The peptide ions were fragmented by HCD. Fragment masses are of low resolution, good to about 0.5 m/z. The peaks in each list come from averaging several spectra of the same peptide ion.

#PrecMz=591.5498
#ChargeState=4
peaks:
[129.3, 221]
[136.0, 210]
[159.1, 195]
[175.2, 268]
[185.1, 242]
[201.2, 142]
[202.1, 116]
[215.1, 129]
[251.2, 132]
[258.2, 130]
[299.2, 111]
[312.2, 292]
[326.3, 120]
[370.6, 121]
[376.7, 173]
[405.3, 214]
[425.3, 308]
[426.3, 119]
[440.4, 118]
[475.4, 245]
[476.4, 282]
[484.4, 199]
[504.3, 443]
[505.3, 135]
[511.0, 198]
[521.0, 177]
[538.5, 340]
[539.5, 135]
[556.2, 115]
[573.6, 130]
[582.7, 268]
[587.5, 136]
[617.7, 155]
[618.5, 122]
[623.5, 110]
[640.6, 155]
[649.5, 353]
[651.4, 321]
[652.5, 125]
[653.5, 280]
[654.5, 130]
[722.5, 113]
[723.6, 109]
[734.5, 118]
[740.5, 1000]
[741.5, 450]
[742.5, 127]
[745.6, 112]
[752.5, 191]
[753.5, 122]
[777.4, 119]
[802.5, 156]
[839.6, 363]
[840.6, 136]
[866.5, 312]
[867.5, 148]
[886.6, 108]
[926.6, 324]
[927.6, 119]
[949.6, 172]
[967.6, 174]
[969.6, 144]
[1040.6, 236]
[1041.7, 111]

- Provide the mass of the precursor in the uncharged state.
  Neutral mass = 4 × (m/z − 1.00728) = 2362.170 Da.

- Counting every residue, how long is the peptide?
  Its length is 21 residues.

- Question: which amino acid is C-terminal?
  Arginine, i.e. R.

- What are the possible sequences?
    RTM[+15.9949]VFTNTVDAANSVSDILHR (secure, 99%)

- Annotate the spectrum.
  y1 at 175.2, b2 at 258.2, y2 at 312.2, b5^2 at 326.3, b3 at 405.3, y3 at 425.3, y3 13C at 426.3, a4 at 476.4, b8^2 at 484.4, b4 at 504.3, b4 13C at 505.3, y9^2 at 521.0, y4 at 538.5, y4 13C at 539.5, y12^2 at 649.5, b5 at 651.4, b5 13C at 652.5, y5 at 653.5, y5 13C at 654.5, y6-H2O at 722.5, b6-H2O at 734.5, y6 at 740.5, y6 13C at 741.5, b6 at 752.5, b6 13C at 753.5, y7 at 839.6, y7 13C at 840.6, b7 at 866.5, b7 13C at 867.5, y8 at 926.6, y8 13C at 927.6, b8-H2O at 949.6, b8 at 967.6, y9 at 1040.6, y9 13C at 1041.7

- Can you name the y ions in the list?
  y1, y2, y3, y4, y5, y6, y7, y8, y9 and y12.

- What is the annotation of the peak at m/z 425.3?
  The ion y3 gives the peak at m/z 425.3; it corresponds to the last 3 residues (LHR), charge 1+.

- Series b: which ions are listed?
  b2, b3, b4, b5, b6, b7 and b8.

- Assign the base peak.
  The ion y6 gives the peak at m/z 740.5; it corresponds to the last 6 residues (SDILHR), charge 1+.